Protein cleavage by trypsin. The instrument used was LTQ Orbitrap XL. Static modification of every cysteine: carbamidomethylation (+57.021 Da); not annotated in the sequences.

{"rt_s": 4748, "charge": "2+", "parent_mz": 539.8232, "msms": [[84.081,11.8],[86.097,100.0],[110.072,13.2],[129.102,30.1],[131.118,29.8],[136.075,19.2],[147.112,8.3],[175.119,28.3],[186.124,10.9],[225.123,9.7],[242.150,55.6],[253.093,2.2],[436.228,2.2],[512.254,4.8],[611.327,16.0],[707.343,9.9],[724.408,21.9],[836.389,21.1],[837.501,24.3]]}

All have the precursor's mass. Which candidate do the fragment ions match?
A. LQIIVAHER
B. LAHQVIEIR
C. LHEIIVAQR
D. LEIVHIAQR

Answer: A, LQIIVAHER. b and y ions matched in the spectrum: 6 for A, 1 for B, 1 for C and 1 for D.

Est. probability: 99%
Peaks accounted for: 86.10: imm L/I, 110.07: imm H, 175.12: y1, 225.12: b2-NH3, 242.15: b2, 512.25: y4, 611.33: y5, 724.41: y6, 837.50: y7